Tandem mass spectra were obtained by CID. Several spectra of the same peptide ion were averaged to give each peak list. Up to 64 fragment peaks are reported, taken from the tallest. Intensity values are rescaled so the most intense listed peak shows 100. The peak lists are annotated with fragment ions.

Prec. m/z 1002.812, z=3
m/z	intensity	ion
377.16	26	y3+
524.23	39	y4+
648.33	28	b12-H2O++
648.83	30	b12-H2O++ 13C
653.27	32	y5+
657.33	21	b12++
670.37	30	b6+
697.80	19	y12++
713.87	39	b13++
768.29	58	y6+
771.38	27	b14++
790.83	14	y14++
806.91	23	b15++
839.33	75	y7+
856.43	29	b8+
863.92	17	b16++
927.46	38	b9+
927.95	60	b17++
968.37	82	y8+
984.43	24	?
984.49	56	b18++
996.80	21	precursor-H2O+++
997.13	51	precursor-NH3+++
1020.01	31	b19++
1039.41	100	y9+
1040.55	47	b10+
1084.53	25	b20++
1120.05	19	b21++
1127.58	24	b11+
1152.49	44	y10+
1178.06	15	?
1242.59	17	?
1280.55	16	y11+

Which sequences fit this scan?
KIEDAIDAAISWLDANQLAEADEFDDK (99%)

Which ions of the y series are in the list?
y3, y4, y5, y6, y7, y8, y9, y10, y11, y12 and y14.

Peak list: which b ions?
b6, b8, b9, b10, b11, b12, b13, b14, b15, b16, b17, b18, b19, b20 and b21.

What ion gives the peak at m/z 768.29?
m/z 768.29 represents y6+, namely the last 6 residues (DEFDDK), charge 1+.

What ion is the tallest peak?
m/z 1039.41 is y9+: the last 9 residues (AEADEFDDK), charge 1+.